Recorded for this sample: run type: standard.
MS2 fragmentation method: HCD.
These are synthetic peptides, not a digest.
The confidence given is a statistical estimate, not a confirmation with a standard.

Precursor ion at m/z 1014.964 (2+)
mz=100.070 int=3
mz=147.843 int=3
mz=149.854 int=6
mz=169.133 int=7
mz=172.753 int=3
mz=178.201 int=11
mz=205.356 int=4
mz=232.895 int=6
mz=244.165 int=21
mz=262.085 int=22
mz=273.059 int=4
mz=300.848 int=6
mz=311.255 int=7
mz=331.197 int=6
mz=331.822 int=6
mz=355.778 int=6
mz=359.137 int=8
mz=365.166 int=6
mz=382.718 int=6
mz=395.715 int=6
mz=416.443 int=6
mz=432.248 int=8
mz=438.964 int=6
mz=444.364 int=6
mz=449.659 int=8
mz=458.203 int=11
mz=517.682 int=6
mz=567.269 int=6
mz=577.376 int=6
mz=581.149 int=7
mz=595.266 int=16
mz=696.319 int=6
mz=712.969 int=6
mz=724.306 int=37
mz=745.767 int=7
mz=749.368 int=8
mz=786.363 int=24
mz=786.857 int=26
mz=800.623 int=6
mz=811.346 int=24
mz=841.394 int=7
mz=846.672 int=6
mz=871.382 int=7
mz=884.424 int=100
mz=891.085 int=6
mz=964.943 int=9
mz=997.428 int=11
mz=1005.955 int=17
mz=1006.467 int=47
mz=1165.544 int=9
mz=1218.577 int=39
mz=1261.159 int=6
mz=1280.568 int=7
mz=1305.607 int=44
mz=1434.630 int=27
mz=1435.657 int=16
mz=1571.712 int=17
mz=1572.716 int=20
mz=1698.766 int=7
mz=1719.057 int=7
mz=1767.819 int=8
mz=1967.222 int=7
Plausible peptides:
* TC[Carbamidomethyl]PVHESPSGIDTSETSPK | very high, 99%
Calculated mass: 2027.9106 Da
Bonds covered: 11 of 18
Measured neutral mass: 2027.913 Da
Order taken from the database: T1-C2, P8-I11, T13-E15, P18-K19
Peak labels:
- y2, 244.165
- y3, 331.197
- y4, 432.248
- y7, 749.368
- y12, 1218.577
- y13, 1305.607
- y15, 1571.712
- y15²⁺, 786.363
- y17, 1767.819
- y17²⁺, 884.424
- b2, 262.085
- b3, 359.137
- b4, 458.203
- b5, 595.266
- b6, 724.306
- b7, 811.346
- b11, 1165.544
- b12, 1280.568
- a5, 567.269
- parent-H2O²⁺, 1005.955
- y15 iso1, 1572.716